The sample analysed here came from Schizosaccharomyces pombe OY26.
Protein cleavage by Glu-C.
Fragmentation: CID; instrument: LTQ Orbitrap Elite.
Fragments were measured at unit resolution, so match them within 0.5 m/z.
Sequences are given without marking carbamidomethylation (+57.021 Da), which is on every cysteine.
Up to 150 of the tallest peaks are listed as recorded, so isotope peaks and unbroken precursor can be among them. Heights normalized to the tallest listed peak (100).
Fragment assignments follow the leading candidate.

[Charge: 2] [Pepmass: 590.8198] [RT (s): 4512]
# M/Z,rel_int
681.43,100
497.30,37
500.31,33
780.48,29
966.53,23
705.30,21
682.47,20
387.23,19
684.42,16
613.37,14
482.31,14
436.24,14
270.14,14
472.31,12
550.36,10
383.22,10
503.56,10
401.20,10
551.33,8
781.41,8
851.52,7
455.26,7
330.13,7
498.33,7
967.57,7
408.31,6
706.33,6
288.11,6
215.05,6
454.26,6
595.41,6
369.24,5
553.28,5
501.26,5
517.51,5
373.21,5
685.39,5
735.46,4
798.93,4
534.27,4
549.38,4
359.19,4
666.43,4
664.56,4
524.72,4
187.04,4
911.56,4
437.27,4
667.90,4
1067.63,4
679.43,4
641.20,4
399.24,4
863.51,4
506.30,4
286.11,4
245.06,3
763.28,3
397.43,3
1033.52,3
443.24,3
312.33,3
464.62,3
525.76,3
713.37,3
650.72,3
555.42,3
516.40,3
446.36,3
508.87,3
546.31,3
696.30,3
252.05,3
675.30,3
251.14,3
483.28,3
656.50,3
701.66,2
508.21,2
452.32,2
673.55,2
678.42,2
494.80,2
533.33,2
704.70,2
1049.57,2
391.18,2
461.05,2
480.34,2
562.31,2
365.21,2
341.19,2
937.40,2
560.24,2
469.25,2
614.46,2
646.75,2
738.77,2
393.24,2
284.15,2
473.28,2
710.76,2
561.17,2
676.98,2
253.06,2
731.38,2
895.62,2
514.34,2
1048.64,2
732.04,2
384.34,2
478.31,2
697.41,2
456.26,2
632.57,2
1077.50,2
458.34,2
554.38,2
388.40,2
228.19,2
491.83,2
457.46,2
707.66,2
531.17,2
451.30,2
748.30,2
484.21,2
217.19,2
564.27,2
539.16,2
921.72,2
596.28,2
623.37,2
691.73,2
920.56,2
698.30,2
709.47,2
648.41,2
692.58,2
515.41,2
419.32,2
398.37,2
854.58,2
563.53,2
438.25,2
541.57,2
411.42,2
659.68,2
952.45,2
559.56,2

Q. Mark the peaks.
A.
y2 +HN: 270.14
y4 +NI: 497.30
y6 +LA: 681.43
y7 +V: 780.48
y8 +A: 851.52
y9 +D: 966.53
y10 +T: 1067.63
b3 +ITD: 330.13
b4 +A: 401.20
b5 +V: 500.31
b6 +L: 613.37
b7 +A: 684.42
b9 +NI: 911.56
y3-H2O: 365.21
y10-H2O: 1049.57
b5-H2O: 482.31
b6-H2O: 595.41
b7-H2O: 666.43
a4: 373.21
a5: 472.31
y3 or b4-H2O: 383.22
b5-H2O M+1: 483.28
y4 M+1: 498.33
b5 M+1: 501.26
b6-H2O M+1: 596.28
b6 M+1: 614.46
y6 M+1: 682.47
b7 M+1: 685.39
y9 M+1: 967.57

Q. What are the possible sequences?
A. ITDAVLANIHN
Match confidence: high
Other possibilities: n/a

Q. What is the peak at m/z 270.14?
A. mz=270.14; ion=y2; description=the last 2 residues (HN), charge 1+

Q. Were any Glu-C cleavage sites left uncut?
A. No, none.